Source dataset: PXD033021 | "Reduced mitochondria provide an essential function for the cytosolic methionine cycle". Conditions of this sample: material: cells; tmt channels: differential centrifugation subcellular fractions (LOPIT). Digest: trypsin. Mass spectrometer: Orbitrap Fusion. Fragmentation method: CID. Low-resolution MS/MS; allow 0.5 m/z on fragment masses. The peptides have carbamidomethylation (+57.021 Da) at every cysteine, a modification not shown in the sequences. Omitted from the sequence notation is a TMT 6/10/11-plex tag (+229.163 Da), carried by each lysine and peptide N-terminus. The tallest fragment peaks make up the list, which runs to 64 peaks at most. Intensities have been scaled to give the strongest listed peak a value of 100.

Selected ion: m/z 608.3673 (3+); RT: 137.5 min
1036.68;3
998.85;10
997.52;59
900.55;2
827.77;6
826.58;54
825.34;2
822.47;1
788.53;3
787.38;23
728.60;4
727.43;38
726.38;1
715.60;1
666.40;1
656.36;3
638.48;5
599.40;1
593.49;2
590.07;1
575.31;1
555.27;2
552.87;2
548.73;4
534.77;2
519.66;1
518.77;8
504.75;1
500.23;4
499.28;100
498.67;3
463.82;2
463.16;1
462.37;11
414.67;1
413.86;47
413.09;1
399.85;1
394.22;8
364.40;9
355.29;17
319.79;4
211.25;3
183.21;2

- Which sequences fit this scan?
  IVLTAVPLPDEASIR
Reliability: 99%
Could also be: none

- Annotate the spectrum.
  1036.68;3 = b8
998.85;10 = ?
997.52;59 = y9
900.55;2 = y8
827.77;6 = b6 13C
826.58;54 = b6
825.34;2 = ?
822.47;1 = ?
788.53;3 = y7 13C
787.38;23 = y7
728.60;4 = b5 13C
727.43;38 = b5
726.38;1 = ?
715.60;1 = ?
666.40;1 = ?
656.36;3 = b4
638.48;5 = b4-H2O
599.40;1 = ?
593.49;2 = ?
590.07;1 = ?
575.31;1 = ?
555.27;2 = ?
552.87;2 = ?
548.73;4 = y10(2+)
534.77;2 = ?
519.66;1 = ?
518.77;8 = b8(2+)
504.75;1 = ?
500.23;4 = ?
499.28;100 = y9(2+)
498.67;3 = ?
463.82;2 = ?
463.16;1 = ?
462.37;11 = b7(2+)
414.67;1 = ?
413.86;47 = b6(2+)
413.09;1 = ?
399.85;1 = ?
394.22;8 = y7(2+)
364.40;9 = b5(2+)
355.29;17 = ?
319.79;4 = ?
211.25;3 = ?
183.21;2 = ?